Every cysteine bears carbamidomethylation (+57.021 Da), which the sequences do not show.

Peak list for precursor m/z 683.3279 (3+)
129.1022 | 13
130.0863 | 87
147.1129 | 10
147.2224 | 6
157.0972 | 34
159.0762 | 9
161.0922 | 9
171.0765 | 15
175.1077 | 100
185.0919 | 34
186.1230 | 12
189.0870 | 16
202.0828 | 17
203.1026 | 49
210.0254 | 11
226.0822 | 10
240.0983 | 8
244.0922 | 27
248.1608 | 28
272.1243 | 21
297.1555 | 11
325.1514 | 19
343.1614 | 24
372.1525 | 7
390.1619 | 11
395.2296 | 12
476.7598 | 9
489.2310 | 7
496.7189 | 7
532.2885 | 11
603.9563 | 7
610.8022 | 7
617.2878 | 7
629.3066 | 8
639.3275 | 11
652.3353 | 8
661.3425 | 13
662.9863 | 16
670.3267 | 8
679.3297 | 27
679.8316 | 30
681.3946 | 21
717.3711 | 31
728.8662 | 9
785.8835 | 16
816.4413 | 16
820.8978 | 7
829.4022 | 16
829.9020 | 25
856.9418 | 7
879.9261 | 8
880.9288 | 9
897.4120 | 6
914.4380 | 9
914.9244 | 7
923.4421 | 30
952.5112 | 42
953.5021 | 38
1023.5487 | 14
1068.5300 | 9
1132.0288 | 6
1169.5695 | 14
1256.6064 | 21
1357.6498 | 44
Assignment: TTSTSNVTSTDHVGQHFTK [99%]
Modifications: none
Elemental formula: C85H134N26O33
Calculated monoisotopic mass: 2046.9607 Da
Error: +0.6 ppm
Intensity explained: 71%
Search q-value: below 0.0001
Taxon: Trichoplusia ni
Observed mass: 2046.962 Da
Order not fixed by the main ion series: G14-Q15
Fragment assignments:
129.1022  y1-18
130.0863  y1-17
147.1129  y1
157.0972  int. VG
161.0922  int. TS-28
171.0765  int. TS-18
175.1077  a2
185.0919  b2-18
189.0870  int. TS
202.0828  int. SN
203.1026  b2
248.1608  y2
272.1243  b3-18
390.1619  int. STSN
395.2296  y3
532.2885  y4
670.3267  y12-18(2+)
679.3297  y12(2+)
679.8316  y12(2+)+i
717.3711  y6
728.8662  y13(2+)
785.8835  y14(2+)
816.4413  y7
820.8978  y15-17(2+)
829.4022  y15(2+)
829.9020  y15(2+)+i
879.9261  y16(2+)
914.4380  y17-18(2+)
914.9244  y17-17(2+)
923.4421  y17(2+)
953.5021  y8
1068.5300  y9
1169.5695  y10
1256.6064  y11
1357.6498  y12

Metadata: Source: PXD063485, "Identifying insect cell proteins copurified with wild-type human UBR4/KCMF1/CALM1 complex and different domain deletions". Organism: Trichoplusia ni. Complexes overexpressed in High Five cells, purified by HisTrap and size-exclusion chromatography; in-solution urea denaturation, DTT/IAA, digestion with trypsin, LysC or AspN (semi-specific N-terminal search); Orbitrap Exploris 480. Cleaved with trypsin. MS2 spectra: HCD, acquired on Orbitrap Exploris 480.